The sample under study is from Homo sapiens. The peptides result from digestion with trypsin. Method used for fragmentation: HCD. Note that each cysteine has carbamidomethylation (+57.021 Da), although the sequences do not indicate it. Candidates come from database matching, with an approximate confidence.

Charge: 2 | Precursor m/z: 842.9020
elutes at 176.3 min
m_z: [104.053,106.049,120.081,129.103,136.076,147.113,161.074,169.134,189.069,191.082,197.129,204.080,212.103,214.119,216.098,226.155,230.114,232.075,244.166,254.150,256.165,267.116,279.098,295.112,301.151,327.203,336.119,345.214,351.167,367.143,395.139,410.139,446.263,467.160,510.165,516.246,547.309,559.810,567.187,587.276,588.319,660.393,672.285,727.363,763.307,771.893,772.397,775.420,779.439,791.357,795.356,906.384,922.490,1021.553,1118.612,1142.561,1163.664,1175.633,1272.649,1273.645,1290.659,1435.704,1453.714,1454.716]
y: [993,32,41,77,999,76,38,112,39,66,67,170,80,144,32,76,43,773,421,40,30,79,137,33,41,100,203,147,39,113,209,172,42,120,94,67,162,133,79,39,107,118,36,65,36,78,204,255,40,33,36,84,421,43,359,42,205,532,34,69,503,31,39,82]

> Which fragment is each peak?
104.053 = imm M, 120.081 = imm F, 129.103 = y1-H2O, 136.076 = imm Y, 147.113 = y1, 169.134 = int PV-CO, 197.129 = int PV, 204.080 = a2, 226.155 = y2-H2O, 232.075 = b2, 244.166 = y2, 254.150 = int GPV, 267.116 = int MY-CO, 279.098 = int YD, 295.112 = int MY, 327.203 = y3-H2O, 336.119 = int YDG, 345.214 = y3, 367.143 = a3, 395.139 = b3, 410.139 = int MYD, 446.263 = y4, 467.160 = int MYDG, 510.165 = b4, 547.309 = y5, 559.810 = y10^2, 567.187 = b5, 588.319 = y11^2, 660.393 = y6, 727.363 = y13^2, 763.307 = b7, 775.420 = y7, 922.490 = y8, 1021.553 = y9, 1118.612 = y10, 1175.633 = y11, 1272.649 = y12-H2O, 1290.659 = y12, 1435.704 = y13-H2O, 1453.714 = y13

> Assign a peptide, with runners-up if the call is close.
[+43.0058]-GMYDGPVFDLTTTPK
Estimated probability: 99%

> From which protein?
Dihydropyrimidinase-related protein 3 (DPYSL3, Q14195), residues 497 to 511.

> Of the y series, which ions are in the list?
y1, y2, y3, y4, y5, y6, y7, y8, y9, y10, y11, y12 and y13.

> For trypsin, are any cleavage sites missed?
Missed sites: 0.